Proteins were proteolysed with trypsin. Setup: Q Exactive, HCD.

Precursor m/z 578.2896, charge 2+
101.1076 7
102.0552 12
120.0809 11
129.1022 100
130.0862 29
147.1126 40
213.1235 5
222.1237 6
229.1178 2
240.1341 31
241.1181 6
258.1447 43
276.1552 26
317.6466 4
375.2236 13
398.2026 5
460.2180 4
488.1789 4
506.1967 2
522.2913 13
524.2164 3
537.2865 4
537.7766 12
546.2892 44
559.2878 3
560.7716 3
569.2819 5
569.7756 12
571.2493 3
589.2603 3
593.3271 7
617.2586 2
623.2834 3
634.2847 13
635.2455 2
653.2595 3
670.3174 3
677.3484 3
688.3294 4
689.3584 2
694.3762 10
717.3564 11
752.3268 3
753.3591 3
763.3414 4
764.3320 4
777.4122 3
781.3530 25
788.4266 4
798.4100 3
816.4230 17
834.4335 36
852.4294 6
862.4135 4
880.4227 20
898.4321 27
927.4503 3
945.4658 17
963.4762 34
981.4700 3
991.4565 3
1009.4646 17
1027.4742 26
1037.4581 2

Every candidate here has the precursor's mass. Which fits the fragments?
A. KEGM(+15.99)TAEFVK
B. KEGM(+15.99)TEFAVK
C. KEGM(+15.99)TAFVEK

Choice C, KEGM(+15.99)TAFVEK.

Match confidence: very strong, 99%
Interpreted peaks: [(129.1022, "y1-H2O+"), (546.2892, "parent-CH4SO++"), (258.1447, "b2+"), (147.1126, "y1+"), (834.4335, "y8-CH4SO+"), (963.4762, "y9-CH4SO+"), (240.1341, "b2-H2O+"), (130.0862, "y1-NH3+"), (898.4321, "y8+"), (276.1552, "y2+"), (1027.4742, "y9+"), (781.3530, "b7+"), (880.4227, "b8+"), (816.4230, "b8-CH4SO+"), (945.4658, "b9-CH4SO+"), (1009.4646, "b9+"), (634.2847, "b6+"), (522.2913, "y4+"), (375.2236, "y3+"), (569.7756, "parent-NH3++"), (102.0552, "imm E"), (120.0809, "imm F"), (717.3564, "b7-CH4SO+"), (694.3762, "y6+"), (593.3271, "y5+"), (101.1076, "a1+"), (241.1181, "b2-NH3+"), (852.4294, "a8+"), (398.2026, "b4-CH4SO+"), (569.2819, "parent-H2O++"), (764.3320, "b7-NH3+"), (862.4135, "b8-H2O+"), (763.3414, "b7-H2O+"), (317.6466, "b6++"), (677.3484, "y6-NH3+"), (981.4700, "a9+"), (753.3591, "a7+"), (991.4565, "b9-H2O+"), (777.4122, "y7-CH4SO+"), (229.1178, "int. VE"), (617.2586, "b6-NH3+")]